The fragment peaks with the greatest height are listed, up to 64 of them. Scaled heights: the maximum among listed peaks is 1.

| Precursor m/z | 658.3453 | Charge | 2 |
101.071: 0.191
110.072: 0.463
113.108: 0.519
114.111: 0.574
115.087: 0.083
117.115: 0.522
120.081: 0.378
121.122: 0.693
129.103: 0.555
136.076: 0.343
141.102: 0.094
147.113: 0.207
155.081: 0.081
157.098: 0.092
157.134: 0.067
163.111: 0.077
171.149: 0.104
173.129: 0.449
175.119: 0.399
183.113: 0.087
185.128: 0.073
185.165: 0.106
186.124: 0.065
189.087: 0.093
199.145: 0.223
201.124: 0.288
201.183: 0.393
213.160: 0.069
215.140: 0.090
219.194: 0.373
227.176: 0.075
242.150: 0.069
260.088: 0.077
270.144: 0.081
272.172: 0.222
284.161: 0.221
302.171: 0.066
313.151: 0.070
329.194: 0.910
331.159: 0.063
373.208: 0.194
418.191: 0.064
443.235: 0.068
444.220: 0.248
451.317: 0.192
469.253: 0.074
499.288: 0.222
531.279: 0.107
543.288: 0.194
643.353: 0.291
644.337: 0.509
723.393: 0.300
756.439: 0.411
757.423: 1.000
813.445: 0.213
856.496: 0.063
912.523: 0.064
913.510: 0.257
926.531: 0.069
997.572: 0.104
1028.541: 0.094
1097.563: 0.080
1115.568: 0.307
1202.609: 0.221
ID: LSSDGVLTVN[Deamidated]GPR
Confidence: 99%
Modified residues: deamidation on N10
Elemental formula: C55H94N16O21
Theoretical neutral mass: 1314.6779 Da
Mass error: -1.4 ppm
Explained intensity: 37%
Peak annotations: 175.119 -> y1+, 272.172 -> y2+, 329.194 -> y3+, 444.220 -> y4+, 543.288 -> y5+, 644.337 -> y6+, 757.423 -> y7+, 856.496 -> y8+, 913.510 -> y9+, 1028.541 -> y10+, 1115.568 -> y11+, 1202.609 -> y12+, 201.124 -> b2+, 1097.563 -> y11-H2O+, 183.113 -> b2-H2O+, 270.144 -> b3-H2O+, 173.129 -> a2+, 260.088 -> SDG internal

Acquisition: Sampled organism(s): Homo sapiens. Sample details: material: kidney tissue; method: LC-MS/MS, Q Exactive HF. The spectra were recorded with HCD fragmentation.